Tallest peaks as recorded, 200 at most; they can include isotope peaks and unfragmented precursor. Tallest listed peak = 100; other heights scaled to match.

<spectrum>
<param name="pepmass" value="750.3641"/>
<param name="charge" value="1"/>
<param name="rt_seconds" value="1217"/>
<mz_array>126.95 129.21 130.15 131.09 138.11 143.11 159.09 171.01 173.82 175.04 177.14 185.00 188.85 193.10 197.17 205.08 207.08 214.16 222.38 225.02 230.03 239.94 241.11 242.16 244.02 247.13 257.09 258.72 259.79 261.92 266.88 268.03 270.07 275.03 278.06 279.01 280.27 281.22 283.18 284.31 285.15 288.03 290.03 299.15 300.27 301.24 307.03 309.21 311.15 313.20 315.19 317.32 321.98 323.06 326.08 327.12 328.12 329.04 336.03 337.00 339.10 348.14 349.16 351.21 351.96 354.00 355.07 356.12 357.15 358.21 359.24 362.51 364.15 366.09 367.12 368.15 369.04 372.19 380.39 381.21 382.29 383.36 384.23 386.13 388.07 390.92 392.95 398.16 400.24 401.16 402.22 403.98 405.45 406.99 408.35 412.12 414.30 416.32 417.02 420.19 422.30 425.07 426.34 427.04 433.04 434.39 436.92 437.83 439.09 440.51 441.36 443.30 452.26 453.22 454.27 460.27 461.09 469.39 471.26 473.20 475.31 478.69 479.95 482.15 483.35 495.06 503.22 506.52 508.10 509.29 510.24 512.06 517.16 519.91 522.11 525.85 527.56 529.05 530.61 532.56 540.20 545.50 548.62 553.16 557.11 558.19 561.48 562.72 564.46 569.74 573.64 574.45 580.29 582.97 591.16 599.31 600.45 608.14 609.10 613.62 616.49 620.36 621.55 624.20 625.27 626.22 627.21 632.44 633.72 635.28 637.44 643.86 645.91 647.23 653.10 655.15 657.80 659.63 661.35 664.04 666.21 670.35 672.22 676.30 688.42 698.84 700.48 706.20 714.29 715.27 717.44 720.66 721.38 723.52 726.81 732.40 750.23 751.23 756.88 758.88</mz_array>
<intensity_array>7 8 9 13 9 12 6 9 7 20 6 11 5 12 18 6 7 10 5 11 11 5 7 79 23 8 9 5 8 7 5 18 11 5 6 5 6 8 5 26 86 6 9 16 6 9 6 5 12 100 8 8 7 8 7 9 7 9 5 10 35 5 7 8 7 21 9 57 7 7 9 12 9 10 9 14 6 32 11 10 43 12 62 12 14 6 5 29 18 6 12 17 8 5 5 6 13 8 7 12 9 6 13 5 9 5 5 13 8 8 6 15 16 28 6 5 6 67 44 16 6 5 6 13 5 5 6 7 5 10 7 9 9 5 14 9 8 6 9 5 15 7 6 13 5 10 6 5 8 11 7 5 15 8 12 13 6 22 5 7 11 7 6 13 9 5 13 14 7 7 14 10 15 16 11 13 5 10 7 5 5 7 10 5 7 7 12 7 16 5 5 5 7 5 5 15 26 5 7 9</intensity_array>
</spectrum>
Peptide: AAVAASSSS (high)
Molecular formula: C29H51N9O14; Theoretical neutral mass: 749.3555 Da; Precursor mass error: +1.7 ppm; Source protein: Large ribosomal subunit protein eL37 (RPL37, P61927); Measured neutral mass: 749.357 Da; Order not fixed by the main ion series: none
Fragment assignments: 143.11: b2, 193.10: y2, 214.16: a3, 242.16: b3, 285.15: a4, 313.20: b4, 356.12: a5, 384.23: b5, 420.19: y5-H2O, 443.30: a6, 453.22: b6-H2O, 454.27: b6-H2O iso1, 471.26: b6, 732.40: precursor-H2O

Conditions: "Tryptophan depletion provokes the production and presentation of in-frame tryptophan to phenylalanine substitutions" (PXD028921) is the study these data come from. Sample origin: Homo sapiens. Conditions of this sample: material: cells; treatment: mock; extract: anti-V5 immunoprecipitation, in-gel tryptic digest; method: nanoLC-MS/MS, Orbitrap Fusion. Digestion was done with trypsin. Fragmentation | HCD. Fragment tolerance: 0.5 m/z.